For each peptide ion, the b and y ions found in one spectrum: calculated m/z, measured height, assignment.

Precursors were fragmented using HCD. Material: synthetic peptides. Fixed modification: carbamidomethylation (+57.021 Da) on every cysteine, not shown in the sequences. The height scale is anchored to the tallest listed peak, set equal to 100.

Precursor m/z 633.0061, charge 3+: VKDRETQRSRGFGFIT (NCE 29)
1) 120.066=100 [y1]
2) 228.171=5 [b2]
3) 233.150=29 [y2]
4) 343.198=7 [b3]
5) 499.299=9 [b4]
6) 507.278=20 [b8^2]
7) 584.815=16 [y10^2]
8) 628.341=36 [b5]
9) 628.845=23 [b10^2]
10) 635.339=76 [y11^2]
11) 699.860=16 [y12^2]
12) 729.389=5 [b6]
13) 759.400=7 [b13^2]
14) 777.910=11 [y13^2]
15) 832.934=58 [b14^2]
16) 835.424=6 [y14^2]
17) 884.462=7 [y8]
18) 889.476=21 [b15^2]

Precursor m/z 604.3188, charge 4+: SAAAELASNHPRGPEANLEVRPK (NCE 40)
1) 147.113=29 [y1]
2) 159.076=100 [b2]
3) 167.117=5 [y4^3]
4) 230.114=48 [b3]
5) 244.166=22 [y2]
6) 301.151=7 [b4]
7) 371.235=11 [y6^2]
8) 428.256=4 [y7^2]
9) 430.193=7 [b5]
10) 499.335=37 [y4]
11) 525.254=4 [b11^2]
12) 533.962=4 [y14^3]
13) 624.666=11 [y17^3]
14) 628.378=19 [y5]
15) 662.361=11 [y18^3]
16) 701.346=6 [b8]
17) 705.375=9 [y19^3]
18) 724.370=13 [b21^3]
19) 731.910=72 [y13^2]
20) 741.462=7 [y6]
21) 780.382=11 [b16^2]
22) 800.439=17 [y14^2]
23) 815.389=5 [b9]
24) 837.403=12 [b17^2]
25) 857.461=17 [y15^2]
26) 900.977=35 [y16^2]
27) 926.542=6 [y8]
28) 936.495=47 [y17^2]
29) 993.037=17 [y18^2]
30) 1057.559=7 [y19^2]
31) 1209.659=5 [y11]

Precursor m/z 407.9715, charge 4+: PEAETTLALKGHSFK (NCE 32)
1) 147.113=40 [y1]
2) 227.103=55 [b2]
3) 272.829=4 [y7^3]
4) 294.181=19 [y2]
5) 296.508=6 [y8^3]
6) 298.140=60 [b3]
7) 352.198=36 [y6^2]
8) 381.213=22 [y3]
9) 408.740=47 [y7^2]
10) 427.182=53 [b4]
11) 444.259=100 [y8^2]
12) 500.801=45 [y9^2]
13) 518.272=12 [y4]
14) 528.230=20 [b5]
15) 551.324=4 [y10^2]
16) 575.294=76 [y5]
17) 629.278=9 [b6]
18) 703.389=76 [y6]
19) 816.473=22 [y7]
20) 887.510=17 [y8]

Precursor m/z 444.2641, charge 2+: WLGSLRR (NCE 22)
1) 175.119=62 [y1]
2) 294.682=16 [y5^2]
3) 300.171=31 [b2]
4) 351.224=26 [y6^2]
5) 588.358=100 [y5]
6) 701.442=15 [y6]
7) 713.409=45 [b6]

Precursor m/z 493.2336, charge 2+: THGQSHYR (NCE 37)
1) 175.119=38 [y1]
2) 239.114=41 [b2]
3) 296.135=4 [b3]
4) 338.182=4 [y2]
5) 442.710=27 [y7^2]
6) 562.273=14 [y4]
7) 690.332=18 [y5]
8) 747.353=100 [y6]

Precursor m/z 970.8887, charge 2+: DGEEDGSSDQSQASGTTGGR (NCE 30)
1) 173.056=13 [b2]
2) 175.119=4 [y1]
3) 232.140=8 [y2]
4) 289.162=35 [y3]
5) 302.098=41 [b3]
6) 390.210=35 [y4]
7) 431.141=20 [b4]
8) 491.257=19 [y5]
9) 546.168=13 [b5]
10) 548.279=59 [y6]
11) 603.189=8 [b6]
12) 635.311=100 [y7]
13) 690.221=12 [b7]
14) 706.348=83 [y8]
15) 820.343=6 [y17^2]
16) 834.406=40 [y9]
17) 892.280=9 [b9]
18) 921.438=77 [y10]
19) 1020.339=8 [b10]
20) 1049.497=37 [y11]
21) 1107.371=8 [b11]
22) 1164.524=41 [y12]
23) 1235.429=6 [b12]
24) 1251.556=64 [y13]
25) 1306.467=7 [b13]
26) 1338.588=28 [y14]
27) 1395.609=41 [y15]
28) 1510.636=29 [y16]
29) 1639.679=6 [y17]

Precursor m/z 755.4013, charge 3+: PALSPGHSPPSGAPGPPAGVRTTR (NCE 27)
1) 169.097=23 [b2]
2) 175.119=3 [y1]
3) 282.181=17 [b3]
4) 369.213=25 [b4]
5) 377.214=1 [y3]
6) 466.266=2 [b5]
7) 477.778=3 [y9^2]
8) 523.287=2 [b6]
9) 543.272=1 [b12^2]
10) 554.815=12 [y11^2]
11) 578.791=1 [b13^2]
12) 590.333=1 [y12^2]
13) 618.844=2 [y13^2]
14) 655.828=1 [b15^2]
15) 660.346=11 [b7]
16) 710.886=5 [y15^2]
17) 747.378=17 [b8]
18) 759.413=84 [y16^2]
19) 802.929=41 [y17^2]
20) 844.431=1 [b9]
21) 857.495=1 [y8]
22) 871.458=12 [y18^2]
23) 899.969=12 [y19^2]
24) 948.495=100 [y20^2]
25) 954.548=1 [y9]
26) 992.011=27 [y21^2]
27) 1011.569=1 [y10]
28) 1045.542=1 [b23^2]
29) 1048.553=12 [y22^2]
30) 1084.072=5 [y23^2]
31) 1108.622=1 [y11]
32) 1156.575=5 [b13]
33) 1310.649=1 [b15]

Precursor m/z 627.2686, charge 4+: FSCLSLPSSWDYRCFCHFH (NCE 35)
1) 156.077=100 [y1]
2) 235.108=12 [b2]
3) 303.145=41 [y2]
4) 395.138=16 [b3]
5) 440.204=9 [y3]
6) 508.222=5 [b4]
7) 532.221=3 [y7^2]
8) 595.254=6 [b5]
9) 600.235=6 [y4]
10) 613.753=24 [y8^2]
11) 671.266=7 [y9^2]
12) 708.339=4 [b6]
13) 735.310=10 [b17^3]
14) 747.303=2 [y5]
15) 764.306=7 [y10^2]
16) 807.822=16 [y11^2]
17) 851.338=23 [y12^2]
18) 899.864=20 [y13^2]
19) 907.334=3 [y6]
20) 999.922=2 [y15^2]
21) 1102.461=2 [b17^2]
22) 1226.498=5 [y8]
23) 1341.525=2 [y9]
24) 1527.604=2 [y10]

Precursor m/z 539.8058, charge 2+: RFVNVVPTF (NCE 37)
1) 166.086=19 [y1]
2) 259.148=4 [b4^2]
3) 267.134=36 [y2]
4) 304.177=2 [b2]
5) 308.682=1 [b5^2]
6) 364.187=51 [y3]
7) 403.245=4 [b3]
8) 463.255=1 [y4]
9) 517.288=43 [b4]
10) 616.357=100 [b5]
11) 715.425=88 [b6]
12) 913.525=3 [b8]

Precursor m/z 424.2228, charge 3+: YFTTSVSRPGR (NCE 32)
1) 175.119=19 [y1]
2) 232.140=1 [y2]
3) 243.151=1 [y4^2]
4) 286.667=1 [y5^2]
5) 311.139=3 [b2]
6) 329.193=13 [y3]
7) 336.201=1 [y6^2]
8) 379.717=10 [y7^2]
9) 430.241=24 [y8^2]
10) 480.765=100 [y9^2]
11) 554.299=47 [y10^2]
12) 572.326=4 [y5]
13) 758.427=4 [y7]
14) 859.474=2 [y8]

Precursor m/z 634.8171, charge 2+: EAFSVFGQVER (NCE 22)
1) 175.119=3 [y1]
2) 201.087=12 [b2]
3) 304.162=6 [y2]
4) 348.155=8 [b3]
5) 368.193=1 [y6^2]
6) 403.230=6 [y3]
7) 417.727=2 [y7^2]
8) 435.187=6 [b4]
9) 461.243=2 [y8^2]
10) 531.289=5 [y4]
11) 534.256=8 [b5]
12) 534.777=17 [y9^2]
13) 570.296=1 [y10^2]
14) 588.310=44 [y5]
15) 681.324=4 [b6]
16) 735.378=100 [y6]
17) 738.346=1 [b7]
18) 834.447=19 [y7]
19) 866.404=1 [b8]
20) 921.479=28 [y8]
21) 965.473=1 [b9]
22) 1068.547=9 [y9]
23) 1094.515=1 [b10]
24) 1139.584=1 [y10]

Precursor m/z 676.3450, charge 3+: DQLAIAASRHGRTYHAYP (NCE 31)
1) 116.071=47 [y1]
2) 244.093=82 [b2]
3) 279.134=19 [y2]
4) 357.177=25 [b3]
5) 428.214=13 [b4]
6) 672.831=7 [y11^2]
7) 708.350=7 [y12^2]
8) 743.869=27 [y13^2]
9) 770.903=4 [b14^2]
10) 800.411=45 [y14^2]
11) 835.929=100 [y15^2]
12) 839.432=27 [b15^2]
13) 874.951=67 [b16^2]
14) 892.471=74 [y16^2]
15) 956.482=43 [b17^2]
16) 956.500=43 [y17^2]

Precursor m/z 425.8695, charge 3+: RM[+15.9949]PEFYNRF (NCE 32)
1) 152.576=6 [b2^2]
2) 166.086=26 [y1]
3) 304.144=100 [b2]
4) 322.187=7 [y2]
5) 436.230=43 [y3]
6) 530.239=44 [b4]
7) 599.294=86 [y4]
8) 677.308=15 [b5]
9) 746.362=45 [y5]

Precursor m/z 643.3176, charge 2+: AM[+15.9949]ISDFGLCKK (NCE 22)
1) 147.113=16 [y1]
2) 219.080=78 [b2]
3) 275.208=9 [y2]
4) 303.176=16 [y5^2]
5) 332.164=33 [b3]
6) 419.196=11 [b4]
7) 435.238=14 [y3]
8) 534.223=27 [b5]
9) 534.281=21 [y9^2]
10) 548.323=4 [y4]
11) 605.344=20 [y5]
12) 607.799=37 [y10^2]
13) 681.291=4 [b6]
14) 752.412=74 [y6]
15) 851.397=4 [b8]
16) 867.439=27 [y7]
17) 954.471=100 [y8]
18) 1067.555=89 [y9]
19) 1139.522=3 [b10]